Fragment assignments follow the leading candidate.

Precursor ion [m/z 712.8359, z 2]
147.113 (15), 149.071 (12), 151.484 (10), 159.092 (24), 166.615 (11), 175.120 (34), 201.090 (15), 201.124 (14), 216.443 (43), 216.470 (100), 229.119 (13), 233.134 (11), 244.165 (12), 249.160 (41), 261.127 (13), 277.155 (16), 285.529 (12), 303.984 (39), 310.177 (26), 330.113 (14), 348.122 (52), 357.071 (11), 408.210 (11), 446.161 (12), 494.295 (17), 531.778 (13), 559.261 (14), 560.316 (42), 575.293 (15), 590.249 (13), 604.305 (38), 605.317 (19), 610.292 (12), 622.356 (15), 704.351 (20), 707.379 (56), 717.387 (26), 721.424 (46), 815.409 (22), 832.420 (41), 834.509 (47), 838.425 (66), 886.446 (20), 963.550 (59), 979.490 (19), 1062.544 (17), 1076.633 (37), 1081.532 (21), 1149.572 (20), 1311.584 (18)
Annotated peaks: Imm-W (159.092), y1 (175.120), a2 (201.124), b2 (229.119), y5 (560.316), y6 (707.379), y7 (838.425), y9 (1081.532), y11 (1311.584)
Call: IDDGWMFGTVQR
Reliability: near certain, 99%
Mods: none
Chemical formula: C63H93N17O19S
Calculated mass: 1423.6554 Da
Share of listed intensity explained: 22%
Source protein: Uncharacterized protein (LOC137489732, A0AC58ISZ3)
Location: 2036-2047
Species: Danio rerio
Residues the ladder does not order: G4-W5, G8-Q11

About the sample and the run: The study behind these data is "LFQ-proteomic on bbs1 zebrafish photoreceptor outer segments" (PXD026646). The sample analysed here came from Danio rerio. Experimental condition: material: photoreceptor outer segments (retina); genotype: bbs1 knockout; time: adult, 5 months; extract: sucrose gradient enriched outer segments. The protease here was trypsin. How were the spectra acquired? On Q Exactive HF, using HCD.